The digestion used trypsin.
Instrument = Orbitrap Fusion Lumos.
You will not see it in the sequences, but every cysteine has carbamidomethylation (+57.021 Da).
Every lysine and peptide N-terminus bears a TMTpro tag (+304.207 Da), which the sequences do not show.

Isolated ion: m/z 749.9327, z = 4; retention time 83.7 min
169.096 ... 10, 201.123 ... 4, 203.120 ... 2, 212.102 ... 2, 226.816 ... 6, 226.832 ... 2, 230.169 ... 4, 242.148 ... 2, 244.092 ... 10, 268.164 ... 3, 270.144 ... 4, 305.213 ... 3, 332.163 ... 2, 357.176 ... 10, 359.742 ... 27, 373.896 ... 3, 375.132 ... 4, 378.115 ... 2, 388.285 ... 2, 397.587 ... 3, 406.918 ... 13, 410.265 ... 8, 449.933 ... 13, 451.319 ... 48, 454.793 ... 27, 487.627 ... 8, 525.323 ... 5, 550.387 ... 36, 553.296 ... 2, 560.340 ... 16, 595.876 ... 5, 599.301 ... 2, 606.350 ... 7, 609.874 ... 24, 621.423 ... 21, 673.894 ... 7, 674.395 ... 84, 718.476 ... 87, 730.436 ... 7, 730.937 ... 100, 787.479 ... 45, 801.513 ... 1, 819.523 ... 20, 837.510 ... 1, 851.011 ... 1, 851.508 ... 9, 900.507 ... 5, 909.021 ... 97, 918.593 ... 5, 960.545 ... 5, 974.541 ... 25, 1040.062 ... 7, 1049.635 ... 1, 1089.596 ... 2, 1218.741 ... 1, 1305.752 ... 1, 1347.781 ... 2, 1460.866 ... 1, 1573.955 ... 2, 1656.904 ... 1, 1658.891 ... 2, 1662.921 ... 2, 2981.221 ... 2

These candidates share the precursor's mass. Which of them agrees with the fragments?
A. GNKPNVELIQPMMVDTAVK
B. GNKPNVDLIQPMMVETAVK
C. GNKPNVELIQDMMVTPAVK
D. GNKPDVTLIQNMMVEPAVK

The answer is C.

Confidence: 99%
Peak labels:
169.096	internal-PA
201.123	internal-VT
212.102	internal-PN
242.148	internal-IQ
244.092	internal-QD
268.164	internal-PAV
270.144	internal-TPA
305.213	tag ion
332.163	internal-MVT
357.176	internal-IQD
359.742	y_4²⁺
375.132	internal-QDM
378.115	internal-DMM
410.265	y_5²⁺
451.319	y_1
454.793	b_3²⁺
525.323	y_7²⁺
550.387	y_2
553.296	internal-PNVEL
560.340	b_5²⁺
609.874	b_6²⁺
621.423	y_3
674.395	b_7²⁺
718.476	y_4
730.937	b_8²⁺
787.479	b_9²⁺
801.513	y_5-H2O
819.523	y_5
851.508	b_10²⁺
900.507	b_11-NH3²⁺
909.021	b_11²⁺
918.593	y_6
974.541	b_12²⁺
1040.062	b_13²⁺
1049.635	y_7
1089.596	b_14²⁺
1218.741	b_6
1347.781	b_7
1460.866	b_8
1573.955	b_9